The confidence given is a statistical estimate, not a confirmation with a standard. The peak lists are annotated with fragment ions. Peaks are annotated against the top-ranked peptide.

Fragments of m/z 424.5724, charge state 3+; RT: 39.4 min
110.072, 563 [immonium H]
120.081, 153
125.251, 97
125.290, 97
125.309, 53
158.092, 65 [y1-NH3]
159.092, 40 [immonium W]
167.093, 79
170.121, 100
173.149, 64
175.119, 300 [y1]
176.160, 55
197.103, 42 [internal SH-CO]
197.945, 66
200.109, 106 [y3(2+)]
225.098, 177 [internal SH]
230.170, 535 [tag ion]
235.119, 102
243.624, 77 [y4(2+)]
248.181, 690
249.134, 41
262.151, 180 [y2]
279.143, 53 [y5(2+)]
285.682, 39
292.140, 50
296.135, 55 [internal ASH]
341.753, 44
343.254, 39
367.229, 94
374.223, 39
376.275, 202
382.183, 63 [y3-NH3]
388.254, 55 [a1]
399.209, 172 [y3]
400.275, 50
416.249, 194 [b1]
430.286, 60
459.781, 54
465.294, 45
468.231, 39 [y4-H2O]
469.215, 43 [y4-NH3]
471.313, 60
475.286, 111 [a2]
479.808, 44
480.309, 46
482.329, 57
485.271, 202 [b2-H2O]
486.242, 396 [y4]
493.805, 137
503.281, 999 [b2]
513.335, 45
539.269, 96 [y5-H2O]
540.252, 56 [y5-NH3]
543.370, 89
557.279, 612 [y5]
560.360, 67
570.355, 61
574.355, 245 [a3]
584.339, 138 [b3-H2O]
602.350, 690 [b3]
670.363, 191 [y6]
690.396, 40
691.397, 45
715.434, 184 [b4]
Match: [TMT6plex]-WSVLASHSR (99%)
Modified residues: a TMT 6/10/11-plex tag on the N-terminus
Chemical formula: C54[13C]4H91N16[15N]O15
Calculated monoisotopic mass: 1270.6985 Da
Share of listed intensity explained: 69%
Measured neutral mass: 1270.695 Da
Order taken from the database: none

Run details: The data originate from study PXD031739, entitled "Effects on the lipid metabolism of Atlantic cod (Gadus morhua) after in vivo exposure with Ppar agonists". The sample material stems from Gadus morhua. Experimental condition: material: liver. Proteolytic enzyme: trypsin. Spectra from Q Exactive, fragmentation method HCD.